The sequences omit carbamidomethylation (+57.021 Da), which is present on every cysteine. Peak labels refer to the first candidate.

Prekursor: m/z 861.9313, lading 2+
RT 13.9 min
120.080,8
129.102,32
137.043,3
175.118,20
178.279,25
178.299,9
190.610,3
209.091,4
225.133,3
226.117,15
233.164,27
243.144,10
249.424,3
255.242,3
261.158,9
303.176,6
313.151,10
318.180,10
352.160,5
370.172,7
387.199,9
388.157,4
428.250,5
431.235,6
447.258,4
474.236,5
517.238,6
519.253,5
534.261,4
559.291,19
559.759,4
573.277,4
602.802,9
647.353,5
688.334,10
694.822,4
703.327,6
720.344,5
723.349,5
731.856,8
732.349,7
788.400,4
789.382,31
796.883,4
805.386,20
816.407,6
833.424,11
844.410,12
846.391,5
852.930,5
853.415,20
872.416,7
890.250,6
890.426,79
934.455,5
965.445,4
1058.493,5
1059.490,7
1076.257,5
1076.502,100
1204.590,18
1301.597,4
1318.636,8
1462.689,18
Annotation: 175.118 = y(1) | 303.176 = y(2) | 431.235 = y(3) | 559.291 = y(4) | 688.334 = y(5) | 789.382 = y(6) | 890.426 = y(7) | 1076.502 = y(8) | 1204.590 = y(9) | 602.802 = y(9)^2 | 1318.636 = y(10) | 1462.689 = y(12) | 731.856 = y(12)^2 | 805.386 = y(13)^2 | 261.158 = b(2) | 318.180 = b(3) | 519.253 = b(5) | 647.353 = b(6) | 833.424 = b(7) | 872.416 = y(7)-H2O | 1058.493 = y(8)-H2O | 1059.490 = y(8)-NH3 | 694.822 = y(11)-NH3^2 | 243.144 = b(2)-H2O | 387.199 = b(4)-H2O | 816.407 = b(7)-NH3 | 233.164 = a(2) | 852.930 = prec-H2O^2 | 853.415 = prec-NH3^2 | 120.080 = imm. F
Interpretation: IFGSNKWTTEQQQR
Conf.: secure, 99%
Also possible: none
Mods: none; Error: -0.3 ppm; Bond coverage: 13 of 13; Protein match: ADP-ribosylation factor-like protein 6-interacting protein 1 (Arl6ip1, Q9JKW0); Residues: 91-104; Organism: Mus musculus; Measured neutral mass: 1721.848 Da; Order taken from the database: none

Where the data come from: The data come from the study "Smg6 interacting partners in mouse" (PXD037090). The material is from Mus musculus. Recorded for this sample: material: chromatoid body from testis; genotype: control (Smg6 floxed, Ngn3-Cre negative); extract: DDX4 immunoprecipitation (chromatoid body isolation). Digestion protease: trypsin. Spectra from LTQ Orbitrap Elite, fragmentation method HCD.